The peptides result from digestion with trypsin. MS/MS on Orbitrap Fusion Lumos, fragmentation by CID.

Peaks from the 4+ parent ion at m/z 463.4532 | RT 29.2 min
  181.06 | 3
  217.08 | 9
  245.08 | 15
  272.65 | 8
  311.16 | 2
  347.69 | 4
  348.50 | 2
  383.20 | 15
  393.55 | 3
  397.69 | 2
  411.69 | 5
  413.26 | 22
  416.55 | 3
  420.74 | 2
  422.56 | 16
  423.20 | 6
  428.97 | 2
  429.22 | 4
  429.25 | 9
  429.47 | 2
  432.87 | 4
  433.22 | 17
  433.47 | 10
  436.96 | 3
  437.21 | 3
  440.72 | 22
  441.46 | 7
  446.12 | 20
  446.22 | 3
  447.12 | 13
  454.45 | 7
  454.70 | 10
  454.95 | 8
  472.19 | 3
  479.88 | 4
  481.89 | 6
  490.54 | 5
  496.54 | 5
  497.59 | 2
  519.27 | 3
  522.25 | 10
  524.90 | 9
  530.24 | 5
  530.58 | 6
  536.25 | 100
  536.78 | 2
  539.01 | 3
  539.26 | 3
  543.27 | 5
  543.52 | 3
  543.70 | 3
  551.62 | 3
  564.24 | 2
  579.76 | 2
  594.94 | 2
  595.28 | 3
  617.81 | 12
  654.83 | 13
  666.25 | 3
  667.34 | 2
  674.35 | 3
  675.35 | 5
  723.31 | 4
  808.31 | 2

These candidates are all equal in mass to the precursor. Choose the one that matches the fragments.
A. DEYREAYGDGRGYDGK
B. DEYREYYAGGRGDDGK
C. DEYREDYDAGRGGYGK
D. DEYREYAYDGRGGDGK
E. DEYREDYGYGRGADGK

C
Looking at matched b and y ions, we get 5 for A, 5 for B, 12 for C, 5 for D and 9 for E.

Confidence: 0.99
Peak identities: 217.08 -> a_2, 245.08 -> b_2, 347.69 -> y_7²⁺, 348.50 -> y_10³⁺, 383.20 -> y_8²⁺, 440.72 -> y_9²⁺, 481.89 -> y_13³⁺, 522.25 -> y_10²⁺, 536.25 -> y_14³⁺, 543.70 -> b_8²⁺, 564.24 -> b_4, 579.76 -> y_11²⁺, 808.31 -> b_6